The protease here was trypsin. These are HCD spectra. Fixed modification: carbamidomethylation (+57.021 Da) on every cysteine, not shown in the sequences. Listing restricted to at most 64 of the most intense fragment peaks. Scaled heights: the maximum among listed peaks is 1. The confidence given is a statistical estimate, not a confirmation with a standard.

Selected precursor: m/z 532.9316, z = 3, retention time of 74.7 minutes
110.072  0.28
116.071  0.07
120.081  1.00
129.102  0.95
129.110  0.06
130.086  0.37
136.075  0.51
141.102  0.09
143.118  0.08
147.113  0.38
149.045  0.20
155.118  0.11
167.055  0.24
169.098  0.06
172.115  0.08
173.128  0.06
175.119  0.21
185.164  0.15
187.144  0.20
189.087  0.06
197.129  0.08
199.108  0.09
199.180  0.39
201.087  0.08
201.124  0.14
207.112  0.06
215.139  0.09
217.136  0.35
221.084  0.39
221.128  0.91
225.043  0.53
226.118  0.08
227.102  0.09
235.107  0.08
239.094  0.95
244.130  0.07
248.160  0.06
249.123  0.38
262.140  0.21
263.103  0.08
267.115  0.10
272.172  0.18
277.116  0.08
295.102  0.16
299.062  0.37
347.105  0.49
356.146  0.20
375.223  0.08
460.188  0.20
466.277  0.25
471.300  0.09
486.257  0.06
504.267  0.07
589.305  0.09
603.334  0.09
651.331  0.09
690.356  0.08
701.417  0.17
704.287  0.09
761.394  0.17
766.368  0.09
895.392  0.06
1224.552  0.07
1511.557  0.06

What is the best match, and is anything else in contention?
MIKSELEDFELDK [0.99]

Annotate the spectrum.
y1 147.11 | y2 262.14 | y3 375.22 | y4 504.27 | y5 651.33 | y6 766.37 | y7 895.39 | y10 1224.55 | b5 589.31 | y1-H2O 129.10 | y1-NH3 130.09 | y2-H2O 244.13 | y4-H2O 486.26 | a2 217.14 | F immonium 120.08

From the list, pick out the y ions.
y1, y2, y3, y4, y5, y6, y7 and y10.

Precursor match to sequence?
The calculated m/z comes out at 532.9324, for an error of -1.4 ppm.

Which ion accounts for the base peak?
The peak at m/z 120.081 is the ion F immonium, which here means the immonium ion of phenylalanine.

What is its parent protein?
Fanconi anemia group I protein (FANCI, Q9NVI1), residues 713 to 725.